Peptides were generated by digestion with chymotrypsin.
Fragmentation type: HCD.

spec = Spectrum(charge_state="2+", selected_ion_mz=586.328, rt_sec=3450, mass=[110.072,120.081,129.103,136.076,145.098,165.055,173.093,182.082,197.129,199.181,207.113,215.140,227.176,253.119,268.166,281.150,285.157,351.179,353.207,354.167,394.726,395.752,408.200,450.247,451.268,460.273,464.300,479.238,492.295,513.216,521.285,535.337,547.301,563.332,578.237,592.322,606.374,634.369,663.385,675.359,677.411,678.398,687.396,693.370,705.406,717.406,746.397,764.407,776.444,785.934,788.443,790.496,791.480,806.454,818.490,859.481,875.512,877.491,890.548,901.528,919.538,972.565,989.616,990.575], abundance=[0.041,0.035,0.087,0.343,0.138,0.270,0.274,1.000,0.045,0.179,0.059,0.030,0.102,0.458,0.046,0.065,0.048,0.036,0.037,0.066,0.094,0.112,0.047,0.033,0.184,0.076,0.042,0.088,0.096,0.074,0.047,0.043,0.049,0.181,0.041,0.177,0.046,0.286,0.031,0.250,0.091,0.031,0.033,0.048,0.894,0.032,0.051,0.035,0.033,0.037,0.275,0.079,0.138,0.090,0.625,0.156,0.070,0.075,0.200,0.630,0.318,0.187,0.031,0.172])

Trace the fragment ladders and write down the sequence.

A precursor at m/z 586.328 with charge 2+ means a neutral mass of 1170.641 Da.

y-ion series, C-terminus onward, starting at 19.018 (water plus a proton):
y1 182.082: +163.064 = Y
y2 253.119: +71.037 = A
y3 354.167: +101.048 = T
How far from the last y ion to MH+? 817.48 = an open gap

b ladder from the N-terminus, baseline proton = 1.007:
b2 227.176: +226.169 = a mass that would fit L/I + L/I
b ion 492.295: +265.119 = a gap that could be H + Q
b ion 563.332: +71.037 = A
b ion 634.369: +71.037 = A
b ion 705.406: +71.037 = A
b ion 818.490: +113.084 = L/I
b ion 919.538: +101.048 = T
b ion 990.575: +71.037 = A
MH+ - H2O - last b ion: 163.06 = Y

That gives (226.169 Da)(265.119 Da)AAALTAY; these steps do not settle the rest. Each L may be isoleucine.

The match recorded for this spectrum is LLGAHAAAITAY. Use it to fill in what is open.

226.169 Da is LL, whose residues add up to 226.168.
265.119 Da is GAH, whose residues add up to 265.117.
The whole peptide comes to 1170.640 Da, against 1170.641 measured.

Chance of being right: 99%
What each peak is: 110.072 is immonium H, 136.076 is immonium Y, 145.098 is int TA-CO, 173.093 is int TA, 182.082 is y1, 197.129 is int IT-H2O, 199.181 is a2, 215.140 is int IT, 227.176 is b2, 253.119 is y2, 351.179 is int AHAA, 353.207 is b8++, 354.167 is y3, 451.268 is b10-H2O++, 460.273 is b10++, 464.300 is a5, 492.295 is b5, 535.337 is a6, 563.332 is b6, 606.374 is a7, 634.369 is b7, 677.411 is a8, 687.396 is b8-H2O, 705.406 is b8, 790.496 is a9, 818.490 is b9, 901.528 is b10-H2O, 919.538 is b10, 972.565 is b11-H2O, 990.575 is b11